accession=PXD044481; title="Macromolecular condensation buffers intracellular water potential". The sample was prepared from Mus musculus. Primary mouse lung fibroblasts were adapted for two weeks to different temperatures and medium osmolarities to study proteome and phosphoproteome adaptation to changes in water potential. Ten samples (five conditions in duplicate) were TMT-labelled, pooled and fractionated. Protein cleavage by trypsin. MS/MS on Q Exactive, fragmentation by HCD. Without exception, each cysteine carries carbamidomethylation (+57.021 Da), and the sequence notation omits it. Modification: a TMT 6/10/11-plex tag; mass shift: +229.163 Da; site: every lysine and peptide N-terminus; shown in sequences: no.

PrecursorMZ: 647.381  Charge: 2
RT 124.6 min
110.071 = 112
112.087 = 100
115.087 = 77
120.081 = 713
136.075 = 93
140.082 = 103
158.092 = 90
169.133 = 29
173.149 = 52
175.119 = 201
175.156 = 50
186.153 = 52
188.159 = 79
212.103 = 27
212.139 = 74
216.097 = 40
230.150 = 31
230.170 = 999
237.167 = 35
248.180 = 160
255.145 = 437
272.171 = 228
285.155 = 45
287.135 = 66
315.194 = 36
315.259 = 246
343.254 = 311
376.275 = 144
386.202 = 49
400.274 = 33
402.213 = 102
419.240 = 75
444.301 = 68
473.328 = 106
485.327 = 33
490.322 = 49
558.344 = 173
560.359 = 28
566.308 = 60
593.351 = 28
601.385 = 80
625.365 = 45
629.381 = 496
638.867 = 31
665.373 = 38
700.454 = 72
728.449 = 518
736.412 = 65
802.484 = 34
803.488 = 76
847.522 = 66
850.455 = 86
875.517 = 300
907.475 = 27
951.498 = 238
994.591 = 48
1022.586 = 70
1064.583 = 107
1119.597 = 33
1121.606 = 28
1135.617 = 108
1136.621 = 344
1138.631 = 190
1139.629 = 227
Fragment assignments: 175.119 (y1 +R), 272.171 (y2 +P), 419.240 (y3 +F), 566.308 (y4 +F), 665.373 (y5 +V), 736.412 (y6 +A), 850.455 (y7 +N), 951.498 (y8 +T), 343.254 (b1 +L), 444.301 (b2 +T), 558.344 (b3 +N), 629.381 (b4 +A), 728.449 (b5 +V), 875.517 (b6 +F), 1022.586 (b7 +F), 158.092 (y1-NH3), 255.145 (y2-NH3), 402.213 (y3-NH3), 315.259 (a1), 601.385 (a4), 700.454 (a5), 847.522 (a6), 994.591 (a7), 638.867 (precursor-NH3^2+), 216.097 (internal TN), 285.155 (internal NAV), 287.135 (internal TNA), 386.202 (internal TNAV), 112.087 (R-NH3 immonium), 120.081 (F immonium), 230.170 (intact tag)
Sequences that fit:
1) LTNAVFFPR 99%
Mods: only the fixed ones
Calculated monoisotopic mass: 1292.7444 Da
Share of listed intensity explained: 70%
Protein match: Platelet-derived growth factor D (Pdgfd, Q925I7)
Residues: 287-295
Measured neutral mass: 1292.747 Da
Order not fixed by the main ion series: none